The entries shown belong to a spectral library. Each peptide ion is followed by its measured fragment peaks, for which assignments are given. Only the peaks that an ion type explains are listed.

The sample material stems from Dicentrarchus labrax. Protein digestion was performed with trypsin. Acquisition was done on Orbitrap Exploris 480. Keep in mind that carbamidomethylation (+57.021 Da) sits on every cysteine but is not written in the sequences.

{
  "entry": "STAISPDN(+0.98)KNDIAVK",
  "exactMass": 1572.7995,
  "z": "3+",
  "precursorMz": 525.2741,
  "peakList": [[129.102,100,"y1-H2O+"],[130.086,23,"y1-NH3+"],[147.113,52,"y1+"],[161.092,57,"a2+"],[171.077,59,"b2-H2O+"],[189.087,42,"b2+"],[242.114,52,"b3-H2O+"],[260.124,18,"b3+"],[430.303,14,"y4+"],[557.791,82,"y10++"],[592.306,13,"y11-H2O++"],[601.308,74,"y11++"],[693.368,15,"y13++"],[787.474,14,"y7+"],[902.502,27,"y8+"],[1017.522,17,"y9+"],[1114.578,28,"y10+"]]
}
ID confidence: 90%
Alternative assignments: STAISPDNKN(+0.98)DIAVK (10%)

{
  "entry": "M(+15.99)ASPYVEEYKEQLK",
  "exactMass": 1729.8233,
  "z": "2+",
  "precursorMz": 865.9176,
  "peakList": [[129.102,8,"y1-H2O+"],[130.086,5,"y1-NH3+"],[136.076,10,"imm. Y"],[147.113,11,"y1+"],[155.082,18,"b2-CH4SO+"],[157.097,3,"int(SP-CO)"],[185.092,4,"int(SP)"],[191.085,19,"a2+"],[219.080,100,"b2+"],[233.129,11,"int(PY-CO)"],[242.114,12,"b3-CH4SO+"],[260.197,6,"y2+"],[261.123,15,"int(PY)"],[288.101,4,"b3-H2O+"],[306.112,30,"b3+"],[330.147,4,"int(SPY-H2O)"],[348.156,6,"int(SPY)"],[360.194,7,"int(PYV)"],[388.255,4,"y3+"],[447.223,3,"int(SPYV)"],[489.234,5,"int(PYVE)"],[499.287,4,"y4-H2O+"],[517.297,7,"y4+"],[566.228,3,"b5+"],[583.304,3,"y9++"],[618.277,4,"int(PYVEE)"],[645.397,8,"y5+"],[664.840,3,"y10++"],[704.362,2,"y11-H2O++"],[713.366,31,"y11++"],[747.877,5,"y12-H2O++"],[756.883,14,"y12++"],[781.342,4,"int(PYVEEY)"],[808.463,12,"y6+"],[833.920,6,"precursor-CH4SO++"],[857.410,3,"precursor-NH3++"],[937.501,12,"y7+"],[1048.530,4,"y8-H2O+"],[1066.541,29,"y8+"],[1165.611,22,"y9+"],[1328.674,10,"y10+"],[1407.709,3,"y11-H2O+"],[1408.704,3,"y11-NH3+"],[1425.730,56,"y11+"],[1512.757,11,"y12+"]]
}
ID confidence: 99%